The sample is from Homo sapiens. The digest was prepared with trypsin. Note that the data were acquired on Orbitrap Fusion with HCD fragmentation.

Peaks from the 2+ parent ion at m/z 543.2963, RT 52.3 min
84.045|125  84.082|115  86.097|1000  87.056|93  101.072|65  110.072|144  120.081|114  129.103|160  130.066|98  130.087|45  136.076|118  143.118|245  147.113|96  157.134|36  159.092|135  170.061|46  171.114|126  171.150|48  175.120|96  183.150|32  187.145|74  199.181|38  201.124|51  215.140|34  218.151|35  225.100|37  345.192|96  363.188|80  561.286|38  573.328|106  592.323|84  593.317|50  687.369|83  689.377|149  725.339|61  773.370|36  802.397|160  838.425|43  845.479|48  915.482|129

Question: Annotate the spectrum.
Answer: 147.11 (y(1)), 363.19 (y(3)), 573.33 (y(5)), 687.37 (y(6)), 802.40 (y(7)), 915.48 (y(8)), 171.11 (b(2)), 129.10 (y(1)-H2O), 130.09 (y(1)-NH3), 143.12 (a(2)), 201.12 (IS internal), 84.05 (imm(E-H2O)), 84.08 (imm(K-NH3)), 86.10 (imm(L/I)), 87.06 (imm(N))

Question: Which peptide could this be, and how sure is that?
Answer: GLLDNPISEK
Conf.: 99%
Probable second peptide in the scan: LC[+57.0215]SAHGVLVPGGFGVR, charge 3, m/z 542.63; its peaks: 175.12 (y(1)), 592.32 (y(6)), 689.38 (y(7)), 725.34 (b(7)), 838.43 (b(8))